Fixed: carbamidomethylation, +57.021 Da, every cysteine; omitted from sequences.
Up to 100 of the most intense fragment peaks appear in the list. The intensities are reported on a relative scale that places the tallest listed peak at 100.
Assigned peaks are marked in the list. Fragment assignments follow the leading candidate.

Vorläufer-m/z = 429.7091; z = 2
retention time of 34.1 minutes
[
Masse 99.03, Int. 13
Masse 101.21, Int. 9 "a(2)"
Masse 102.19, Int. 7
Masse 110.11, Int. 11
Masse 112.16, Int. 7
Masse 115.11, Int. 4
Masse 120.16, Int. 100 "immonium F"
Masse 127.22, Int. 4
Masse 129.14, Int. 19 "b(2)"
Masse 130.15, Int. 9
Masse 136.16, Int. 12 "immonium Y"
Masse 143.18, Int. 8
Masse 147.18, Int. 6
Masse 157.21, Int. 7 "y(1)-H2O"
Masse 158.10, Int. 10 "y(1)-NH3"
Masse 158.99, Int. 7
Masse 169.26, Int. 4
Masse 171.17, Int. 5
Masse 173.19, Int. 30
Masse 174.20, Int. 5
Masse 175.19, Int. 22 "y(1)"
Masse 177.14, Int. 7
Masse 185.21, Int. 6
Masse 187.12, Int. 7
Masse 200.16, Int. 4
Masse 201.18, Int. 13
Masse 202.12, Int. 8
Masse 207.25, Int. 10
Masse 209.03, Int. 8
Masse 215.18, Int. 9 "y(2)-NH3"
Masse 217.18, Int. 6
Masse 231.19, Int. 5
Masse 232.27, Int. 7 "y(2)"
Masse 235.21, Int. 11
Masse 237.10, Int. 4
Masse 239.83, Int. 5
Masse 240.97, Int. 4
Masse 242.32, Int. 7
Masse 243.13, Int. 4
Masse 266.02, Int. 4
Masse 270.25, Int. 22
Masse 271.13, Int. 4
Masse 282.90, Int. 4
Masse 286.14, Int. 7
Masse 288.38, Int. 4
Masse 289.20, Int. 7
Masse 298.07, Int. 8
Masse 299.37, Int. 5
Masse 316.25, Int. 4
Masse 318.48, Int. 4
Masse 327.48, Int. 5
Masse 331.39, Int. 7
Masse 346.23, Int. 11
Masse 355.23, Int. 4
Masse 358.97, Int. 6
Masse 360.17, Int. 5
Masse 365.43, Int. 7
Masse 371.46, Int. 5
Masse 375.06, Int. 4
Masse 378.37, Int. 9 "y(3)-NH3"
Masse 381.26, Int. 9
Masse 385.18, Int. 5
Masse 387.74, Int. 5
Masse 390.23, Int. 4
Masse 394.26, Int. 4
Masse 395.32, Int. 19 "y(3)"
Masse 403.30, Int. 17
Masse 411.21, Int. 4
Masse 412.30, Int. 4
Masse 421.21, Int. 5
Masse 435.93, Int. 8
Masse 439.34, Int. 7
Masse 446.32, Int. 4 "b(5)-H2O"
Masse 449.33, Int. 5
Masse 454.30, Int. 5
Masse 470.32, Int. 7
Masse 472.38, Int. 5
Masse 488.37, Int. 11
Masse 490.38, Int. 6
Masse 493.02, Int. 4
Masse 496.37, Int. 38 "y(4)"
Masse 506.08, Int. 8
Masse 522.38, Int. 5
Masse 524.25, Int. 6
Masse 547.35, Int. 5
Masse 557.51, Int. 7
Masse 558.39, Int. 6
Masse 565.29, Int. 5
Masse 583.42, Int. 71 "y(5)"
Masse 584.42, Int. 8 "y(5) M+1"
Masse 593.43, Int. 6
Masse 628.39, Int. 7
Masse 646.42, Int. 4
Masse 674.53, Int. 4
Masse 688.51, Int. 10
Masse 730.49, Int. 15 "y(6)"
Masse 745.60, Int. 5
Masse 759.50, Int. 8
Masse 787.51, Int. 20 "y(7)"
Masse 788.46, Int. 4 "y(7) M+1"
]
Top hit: AGFSTYGR - confident
Modified residues: none | Mass error: +0.6 ppm | Cleavages seen: 7 of 7 | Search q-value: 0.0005 | Species: Deinococcus radiodurans | Stretches of unproven order: none

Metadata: Proteolytic enzyme: trypsin. Fragmentation used: HCD. Fragment masses are of low resolution, good to about 0.5 m/z.